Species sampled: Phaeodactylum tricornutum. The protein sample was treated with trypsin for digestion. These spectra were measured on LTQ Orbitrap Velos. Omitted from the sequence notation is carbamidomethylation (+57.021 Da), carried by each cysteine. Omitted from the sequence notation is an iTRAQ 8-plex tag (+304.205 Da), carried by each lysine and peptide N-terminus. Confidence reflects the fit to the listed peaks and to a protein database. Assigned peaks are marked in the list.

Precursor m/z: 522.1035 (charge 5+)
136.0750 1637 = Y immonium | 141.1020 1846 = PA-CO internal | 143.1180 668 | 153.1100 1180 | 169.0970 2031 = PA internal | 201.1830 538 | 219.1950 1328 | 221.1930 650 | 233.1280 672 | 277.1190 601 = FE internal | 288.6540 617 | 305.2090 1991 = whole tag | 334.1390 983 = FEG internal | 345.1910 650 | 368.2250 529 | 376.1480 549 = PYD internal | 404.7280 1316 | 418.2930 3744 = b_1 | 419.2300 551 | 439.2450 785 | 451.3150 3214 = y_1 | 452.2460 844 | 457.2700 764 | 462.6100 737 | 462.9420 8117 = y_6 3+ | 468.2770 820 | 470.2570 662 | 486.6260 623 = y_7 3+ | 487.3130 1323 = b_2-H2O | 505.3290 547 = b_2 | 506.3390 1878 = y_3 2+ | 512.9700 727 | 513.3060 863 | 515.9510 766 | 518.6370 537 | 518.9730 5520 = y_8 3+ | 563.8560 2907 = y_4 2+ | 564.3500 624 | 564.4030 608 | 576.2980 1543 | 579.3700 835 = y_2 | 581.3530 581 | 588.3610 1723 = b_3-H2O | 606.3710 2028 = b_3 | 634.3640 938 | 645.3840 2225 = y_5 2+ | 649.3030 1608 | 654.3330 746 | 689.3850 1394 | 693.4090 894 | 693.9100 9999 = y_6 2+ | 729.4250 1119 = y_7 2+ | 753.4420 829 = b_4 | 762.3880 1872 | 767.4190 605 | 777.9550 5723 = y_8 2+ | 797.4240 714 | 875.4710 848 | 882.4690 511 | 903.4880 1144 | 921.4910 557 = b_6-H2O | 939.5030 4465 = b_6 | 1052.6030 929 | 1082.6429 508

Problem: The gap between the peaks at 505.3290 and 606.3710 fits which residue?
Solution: Delta = 101.0420; match: threonine (T) (residue mass 101.0477).

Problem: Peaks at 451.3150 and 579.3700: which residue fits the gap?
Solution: With a residue mass of 128.0586, glutamine (Q) matches the gap of 128.0550.

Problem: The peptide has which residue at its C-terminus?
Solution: Lysine, i.e. K.

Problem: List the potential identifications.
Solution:
  LSTFEGIPAPYDKQK - firm, 99%

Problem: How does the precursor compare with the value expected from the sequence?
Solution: Calculated m/z 522.1049 implies an error of -2.8 ppm.